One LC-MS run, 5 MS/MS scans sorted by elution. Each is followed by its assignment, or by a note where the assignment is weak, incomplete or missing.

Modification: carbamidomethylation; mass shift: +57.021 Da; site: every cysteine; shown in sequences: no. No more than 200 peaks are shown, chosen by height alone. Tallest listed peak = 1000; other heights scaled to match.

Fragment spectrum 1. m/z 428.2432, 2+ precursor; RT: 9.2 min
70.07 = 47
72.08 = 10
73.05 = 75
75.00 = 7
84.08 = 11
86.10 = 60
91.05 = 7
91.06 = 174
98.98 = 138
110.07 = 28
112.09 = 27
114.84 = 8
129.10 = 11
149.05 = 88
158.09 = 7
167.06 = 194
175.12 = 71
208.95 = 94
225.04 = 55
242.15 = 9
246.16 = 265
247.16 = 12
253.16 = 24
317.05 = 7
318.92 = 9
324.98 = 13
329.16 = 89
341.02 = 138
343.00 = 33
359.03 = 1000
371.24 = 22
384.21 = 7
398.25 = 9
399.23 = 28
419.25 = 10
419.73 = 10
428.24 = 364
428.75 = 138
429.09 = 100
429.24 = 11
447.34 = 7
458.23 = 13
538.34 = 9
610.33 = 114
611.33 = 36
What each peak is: 175.12 (y1), 246.16 (y2), 458.23 (y4), 242.15 (b2), 398.25 (b3), 610.33 (b5), 158.09 (y1-NH3), 419.25 (precursor-H2O++), 419.73 (precursor-NH3++), 428.24 (precursor++), 70.07 (Imm-P), 86.10 (Imm-L/I), 112.09 (Imm-R-NH3), 247.16 (y2 isotope), 428.75 (precursor++ isotope), 611.33 (b5 isotope)
Candidate sequences:
#1 LQRPDAR [low]

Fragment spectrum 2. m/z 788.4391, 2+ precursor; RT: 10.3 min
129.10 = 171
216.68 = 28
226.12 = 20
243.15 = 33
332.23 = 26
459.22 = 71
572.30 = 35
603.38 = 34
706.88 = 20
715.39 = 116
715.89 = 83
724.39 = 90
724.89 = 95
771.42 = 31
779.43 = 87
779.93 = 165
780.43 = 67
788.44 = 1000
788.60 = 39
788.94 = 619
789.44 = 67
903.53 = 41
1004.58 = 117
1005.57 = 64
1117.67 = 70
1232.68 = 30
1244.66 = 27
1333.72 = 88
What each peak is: -
Candidate sequences: no reliable match

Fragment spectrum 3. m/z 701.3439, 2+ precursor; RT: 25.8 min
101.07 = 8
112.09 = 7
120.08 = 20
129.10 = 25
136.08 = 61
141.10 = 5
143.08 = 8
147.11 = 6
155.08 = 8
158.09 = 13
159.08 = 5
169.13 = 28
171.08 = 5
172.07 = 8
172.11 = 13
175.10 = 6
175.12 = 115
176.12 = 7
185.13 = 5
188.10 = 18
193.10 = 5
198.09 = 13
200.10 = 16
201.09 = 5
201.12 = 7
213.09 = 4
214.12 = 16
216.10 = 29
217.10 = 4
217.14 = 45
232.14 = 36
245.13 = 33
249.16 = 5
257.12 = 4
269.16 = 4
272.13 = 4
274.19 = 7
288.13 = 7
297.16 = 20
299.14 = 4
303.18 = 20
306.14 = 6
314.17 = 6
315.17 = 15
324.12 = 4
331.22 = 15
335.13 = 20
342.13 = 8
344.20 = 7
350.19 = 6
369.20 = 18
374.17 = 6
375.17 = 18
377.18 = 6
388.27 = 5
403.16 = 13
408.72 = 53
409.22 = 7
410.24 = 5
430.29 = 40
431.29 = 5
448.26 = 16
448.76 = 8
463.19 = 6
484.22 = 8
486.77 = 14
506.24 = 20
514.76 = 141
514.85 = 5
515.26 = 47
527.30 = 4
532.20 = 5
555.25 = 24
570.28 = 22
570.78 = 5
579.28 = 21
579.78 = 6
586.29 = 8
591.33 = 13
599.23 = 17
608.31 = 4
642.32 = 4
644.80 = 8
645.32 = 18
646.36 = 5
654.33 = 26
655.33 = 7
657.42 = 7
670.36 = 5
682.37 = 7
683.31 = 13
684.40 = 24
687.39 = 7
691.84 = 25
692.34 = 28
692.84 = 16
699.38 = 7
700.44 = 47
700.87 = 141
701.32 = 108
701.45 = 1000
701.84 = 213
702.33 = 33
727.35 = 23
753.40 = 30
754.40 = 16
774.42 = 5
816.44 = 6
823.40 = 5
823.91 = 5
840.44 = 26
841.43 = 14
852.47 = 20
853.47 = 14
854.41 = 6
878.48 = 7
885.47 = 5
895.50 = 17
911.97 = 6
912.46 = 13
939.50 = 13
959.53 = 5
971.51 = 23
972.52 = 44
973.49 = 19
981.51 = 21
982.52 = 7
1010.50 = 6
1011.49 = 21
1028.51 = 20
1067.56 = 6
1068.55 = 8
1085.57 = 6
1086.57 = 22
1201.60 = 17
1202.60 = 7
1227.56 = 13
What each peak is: 175.12 (y1), 331.22 (y2), 430.29 (y3), 687.39 (y6), 344.20 (y6++), 816.44 (y7), 408.72 (y7++), 1028.51 (y9), 514.76 (y9++), 579.28 (y10++), 644.80 (y11++), 245.13 (b2), 374.17 (b3), 1227.56 (b11), 158.09 (y1-NH3), 527.30 (y4-H2O), 670.36 (y6-NH3), 1010.50 (y9-H2O), 1011.49 (y9-NH3), 506.24 (y9-NH3++), 570.28 (y10-H2O++), 217.14 (a2), 692.34 (precursor-H2O++), 324.12 (EPD-H2O internal), 342.13 (EPD internal), 599.23 (PDEAAD internal), 112.09 (Imm-R-NH3), 176.12 (y1 isotope), 409.22 (y7++ isotope), 431.29 (y3 isotope), 515.26 (y9++ isotope), 570.78 (y10-H2O++ isotope), 579.78 (y10++ isotope)
Candidate sequences:
#1 LMEPDEAADVRR [fairly high]
Formula: C57H96N18O21S
Mass error: +1.0 ppm

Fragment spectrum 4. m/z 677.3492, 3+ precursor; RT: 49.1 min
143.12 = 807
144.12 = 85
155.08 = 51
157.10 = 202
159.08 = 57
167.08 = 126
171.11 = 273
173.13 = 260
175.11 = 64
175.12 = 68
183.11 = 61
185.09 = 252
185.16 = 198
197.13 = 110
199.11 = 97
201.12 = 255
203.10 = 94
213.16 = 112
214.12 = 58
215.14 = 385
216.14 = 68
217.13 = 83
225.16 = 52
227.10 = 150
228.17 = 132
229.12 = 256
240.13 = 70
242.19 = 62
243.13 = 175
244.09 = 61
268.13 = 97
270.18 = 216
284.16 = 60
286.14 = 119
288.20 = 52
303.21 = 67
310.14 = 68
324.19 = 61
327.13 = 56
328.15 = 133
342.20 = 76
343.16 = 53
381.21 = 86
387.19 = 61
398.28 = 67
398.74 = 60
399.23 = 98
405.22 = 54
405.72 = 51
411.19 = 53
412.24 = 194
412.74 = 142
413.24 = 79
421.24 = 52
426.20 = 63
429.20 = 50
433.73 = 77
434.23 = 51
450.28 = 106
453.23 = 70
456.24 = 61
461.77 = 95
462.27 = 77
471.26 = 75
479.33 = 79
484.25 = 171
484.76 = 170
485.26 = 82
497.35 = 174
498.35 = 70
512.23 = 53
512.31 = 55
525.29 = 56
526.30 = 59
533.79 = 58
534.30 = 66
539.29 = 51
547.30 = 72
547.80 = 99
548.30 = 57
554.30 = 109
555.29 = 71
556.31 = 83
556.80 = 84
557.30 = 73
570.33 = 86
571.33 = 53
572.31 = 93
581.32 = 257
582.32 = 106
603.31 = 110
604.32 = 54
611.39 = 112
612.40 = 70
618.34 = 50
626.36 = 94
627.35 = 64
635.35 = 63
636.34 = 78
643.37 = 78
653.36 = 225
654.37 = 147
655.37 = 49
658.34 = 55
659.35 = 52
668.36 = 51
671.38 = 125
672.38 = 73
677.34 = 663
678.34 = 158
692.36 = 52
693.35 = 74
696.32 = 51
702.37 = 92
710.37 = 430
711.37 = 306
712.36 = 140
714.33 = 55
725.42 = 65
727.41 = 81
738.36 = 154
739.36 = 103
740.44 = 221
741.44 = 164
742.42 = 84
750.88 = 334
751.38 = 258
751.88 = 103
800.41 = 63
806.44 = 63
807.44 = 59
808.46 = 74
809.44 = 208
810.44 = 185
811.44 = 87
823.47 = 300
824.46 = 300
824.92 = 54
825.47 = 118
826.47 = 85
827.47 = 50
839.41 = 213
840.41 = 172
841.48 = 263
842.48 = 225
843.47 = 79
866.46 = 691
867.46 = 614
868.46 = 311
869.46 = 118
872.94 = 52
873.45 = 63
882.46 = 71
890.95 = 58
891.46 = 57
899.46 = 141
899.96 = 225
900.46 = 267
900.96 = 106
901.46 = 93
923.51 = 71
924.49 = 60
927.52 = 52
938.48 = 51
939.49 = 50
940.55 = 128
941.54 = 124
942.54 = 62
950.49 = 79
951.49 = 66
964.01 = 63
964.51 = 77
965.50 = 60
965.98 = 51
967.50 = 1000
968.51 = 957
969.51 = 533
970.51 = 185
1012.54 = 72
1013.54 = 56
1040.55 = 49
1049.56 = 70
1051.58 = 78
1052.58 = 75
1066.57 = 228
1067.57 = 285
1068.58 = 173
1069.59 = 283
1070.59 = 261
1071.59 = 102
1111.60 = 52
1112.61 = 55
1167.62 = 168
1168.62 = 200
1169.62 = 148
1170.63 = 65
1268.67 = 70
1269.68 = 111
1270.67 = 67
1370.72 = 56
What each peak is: -
Candidate sequences: not identified

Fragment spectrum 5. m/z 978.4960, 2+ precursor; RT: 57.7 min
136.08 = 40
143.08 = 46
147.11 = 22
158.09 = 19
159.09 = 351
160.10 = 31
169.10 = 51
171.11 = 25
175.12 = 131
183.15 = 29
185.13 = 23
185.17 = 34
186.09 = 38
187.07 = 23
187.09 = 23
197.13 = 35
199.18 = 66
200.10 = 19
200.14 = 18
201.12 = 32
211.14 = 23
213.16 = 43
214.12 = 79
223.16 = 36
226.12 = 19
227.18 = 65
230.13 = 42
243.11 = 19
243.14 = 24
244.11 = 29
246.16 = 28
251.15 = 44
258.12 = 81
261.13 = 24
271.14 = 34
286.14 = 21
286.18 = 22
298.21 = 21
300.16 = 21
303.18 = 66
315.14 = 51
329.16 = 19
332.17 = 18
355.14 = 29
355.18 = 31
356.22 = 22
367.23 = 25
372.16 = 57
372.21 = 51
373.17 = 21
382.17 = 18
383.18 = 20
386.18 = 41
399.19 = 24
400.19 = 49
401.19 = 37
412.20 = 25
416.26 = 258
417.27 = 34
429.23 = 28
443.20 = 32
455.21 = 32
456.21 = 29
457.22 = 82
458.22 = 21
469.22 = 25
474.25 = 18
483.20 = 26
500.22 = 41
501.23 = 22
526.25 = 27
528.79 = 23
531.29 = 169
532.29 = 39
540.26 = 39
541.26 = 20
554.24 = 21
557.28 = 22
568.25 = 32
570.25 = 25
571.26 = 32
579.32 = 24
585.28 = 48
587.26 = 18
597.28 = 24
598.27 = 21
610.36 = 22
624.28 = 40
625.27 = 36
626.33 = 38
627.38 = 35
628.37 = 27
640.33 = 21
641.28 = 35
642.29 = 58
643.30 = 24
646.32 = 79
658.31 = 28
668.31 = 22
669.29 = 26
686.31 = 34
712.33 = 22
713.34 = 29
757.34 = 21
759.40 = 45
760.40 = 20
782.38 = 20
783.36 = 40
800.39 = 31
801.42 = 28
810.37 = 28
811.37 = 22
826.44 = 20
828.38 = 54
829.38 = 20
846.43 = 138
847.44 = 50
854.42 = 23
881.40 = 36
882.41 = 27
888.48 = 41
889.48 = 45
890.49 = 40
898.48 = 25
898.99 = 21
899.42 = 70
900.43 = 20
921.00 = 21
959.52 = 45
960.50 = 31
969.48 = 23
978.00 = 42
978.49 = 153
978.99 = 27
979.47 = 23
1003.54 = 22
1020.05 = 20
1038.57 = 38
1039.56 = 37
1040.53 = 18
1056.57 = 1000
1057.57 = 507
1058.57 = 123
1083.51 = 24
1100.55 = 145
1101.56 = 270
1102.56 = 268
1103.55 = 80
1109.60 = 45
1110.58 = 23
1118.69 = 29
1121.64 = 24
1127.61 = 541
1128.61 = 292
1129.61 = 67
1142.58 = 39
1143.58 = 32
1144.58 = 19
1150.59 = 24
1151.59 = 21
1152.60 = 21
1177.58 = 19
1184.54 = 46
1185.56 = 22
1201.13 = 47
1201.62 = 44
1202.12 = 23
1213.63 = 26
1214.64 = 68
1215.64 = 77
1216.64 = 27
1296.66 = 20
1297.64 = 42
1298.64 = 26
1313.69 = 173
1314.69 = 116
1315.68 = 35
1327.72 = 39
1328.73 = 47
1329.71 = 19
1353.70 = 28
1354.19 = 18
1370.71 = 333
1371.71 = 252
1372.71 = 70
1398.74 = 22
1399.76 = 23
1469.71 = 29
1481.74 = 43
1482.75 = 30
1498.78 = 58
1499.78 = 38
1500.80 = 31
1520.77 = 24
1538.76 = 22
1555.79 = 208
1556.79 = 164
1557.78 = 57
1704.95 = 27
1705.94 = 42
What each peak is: -
Candidate sequences: unassigned

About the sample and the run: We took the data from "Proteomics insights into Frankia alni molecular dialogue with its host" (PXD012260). This sample is of Frankia alni ACN14a origin. Experimental condition: strain: ACN14a. Cleavage enzyme: trypsin. Spectra from Q Exactive.